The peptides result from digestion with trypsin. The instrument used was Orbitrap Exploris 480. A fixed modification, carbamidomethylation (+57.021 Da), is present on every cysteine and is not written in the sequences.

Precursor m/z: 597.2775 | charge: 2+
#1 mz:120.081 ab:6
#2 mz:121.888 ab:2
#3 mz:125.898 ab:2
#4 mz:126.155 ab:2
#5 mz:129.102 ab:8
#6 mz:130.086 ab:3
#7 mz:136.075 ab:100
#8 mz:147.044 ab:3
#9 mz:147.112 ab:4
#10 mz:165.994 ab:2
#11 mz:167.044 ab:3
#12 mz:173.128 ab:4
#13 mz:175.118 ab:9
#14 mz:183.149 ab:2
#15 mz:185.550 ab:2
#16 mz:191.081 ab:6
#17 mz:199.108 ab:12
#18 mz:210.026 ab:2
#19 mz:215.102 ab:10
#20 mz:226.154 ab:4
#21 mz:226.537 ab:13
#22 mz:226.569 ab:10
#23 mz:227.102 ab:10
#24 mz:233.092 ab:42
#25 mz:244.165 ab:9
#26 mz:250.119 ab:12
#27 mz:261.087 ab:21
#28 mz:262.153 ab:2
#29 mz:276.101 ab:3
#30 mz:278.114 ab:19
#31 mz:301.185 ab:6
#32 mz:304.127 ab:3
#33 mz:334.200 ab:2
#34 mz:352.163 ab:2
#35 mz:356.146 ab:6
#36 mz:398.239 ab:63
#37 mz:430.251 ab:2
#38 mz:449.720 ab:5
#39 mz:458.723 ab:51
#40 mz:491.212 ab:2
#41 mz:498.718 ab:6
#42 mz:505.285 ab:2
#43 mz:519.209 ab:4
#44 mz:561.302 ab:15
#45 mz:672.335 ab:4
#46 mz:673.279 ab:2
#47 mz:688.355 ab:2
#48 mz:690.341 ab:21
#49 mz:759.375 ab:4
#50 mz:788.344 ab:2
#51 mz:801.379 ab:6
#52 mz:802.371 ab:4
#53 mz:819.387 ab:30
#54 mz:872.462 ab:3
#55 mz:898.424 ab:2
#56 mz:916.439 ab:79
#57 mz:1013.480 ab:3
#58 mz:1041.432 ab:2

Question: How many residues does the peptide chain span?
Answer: Its length is 10 residues.

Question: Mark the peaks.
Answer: 147.112 is y1+; 244.165 is y2+; 301.185 is y3+; 398.239 is y4+; 561.302 is y5+; 690.341 is y6+; 819.387 is y7+; 916.439 is y8+; 458.723 is y8++; 278.114 is b2+; 129.102 is y1-H2O+; 130.086 is y1-NH3+; 226.154 is y2-H2O+; 672.335 is y6-H2O+; 801.379 is y7-H2O+; 898.424 is y8-H2O+; 449.720 is y8-H2O++; 261.087 is b2-NH3+; 250.119 is a2+; 199.108 is internal-PE-CO; 227.102 is internal-PE; 356.146 is internal-PEE; 519.209 is internal-PEEY; 673.279 is internal-PEEYPG; 136.075 is imm Y

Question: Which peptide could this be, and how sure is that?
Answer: YNPEEYPGPK
Confidence: 0.99